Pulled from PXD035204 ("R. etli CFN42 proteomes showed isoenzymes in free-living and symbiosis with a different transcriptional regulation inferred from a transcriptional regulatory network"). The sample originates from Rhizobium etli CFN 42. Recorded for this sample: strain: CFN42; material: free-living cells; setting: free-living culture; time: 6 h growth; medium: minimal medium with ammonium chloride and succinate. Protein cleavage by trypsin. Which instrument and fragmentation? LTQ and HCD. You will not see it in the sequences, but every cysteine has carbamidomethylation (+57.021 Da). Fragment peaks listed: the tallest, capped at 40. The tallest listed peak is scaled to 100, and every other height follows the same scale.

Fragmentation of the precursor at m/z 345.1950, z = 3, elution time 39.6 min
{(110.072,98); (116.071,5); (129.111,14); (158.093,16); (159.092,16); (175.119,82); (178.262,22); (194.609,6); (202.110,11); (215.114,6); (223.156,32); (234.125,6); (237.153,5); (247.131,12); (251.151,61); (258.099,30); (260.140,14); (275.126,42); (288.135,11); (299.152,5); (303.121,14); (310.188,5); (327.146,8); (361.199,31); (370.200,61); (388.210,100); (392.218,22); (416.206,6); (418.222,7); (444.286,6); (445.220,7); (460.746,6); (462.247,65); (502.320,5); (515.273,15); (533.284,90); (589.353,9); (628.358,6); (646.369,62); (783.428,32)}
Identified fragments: {"y1": 175.119, "y2": 361.199, "y3": 462.247, "y4": 533.284, "y5": 646.369, "y6": 783.428, "y6++": 392.218, "y7++": 460.746, "b2": 251.151, "b3": 388.210, "b3++": 194.609, "y1-NH3": 158.093, "y3-NH3": 445.220, "y4-H2O": 515.273, "y5-H2O": 628.358, "b3-H2O": 370.200, "a2": 223.156, "int. HH-CO": 247.131, "int. TW-CO": 260.140, "int. HH": 275.126, "int. TW": 288.135, "immonium H": 110.072, "immonium W": 159.092}
Peptide: LHHIATWR
Conf.: 99%
Elemental formula: C48H72N16O10
Theoretical neutral mass: 1032.5617 Da
Explained intensity: 84%
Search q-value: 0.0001
Source protein: Orotate phosphoribosyltransferase (pyrE, Q2KCZ1)
Organism: Rhizobium etli
Residues whose order the peaks leave open: none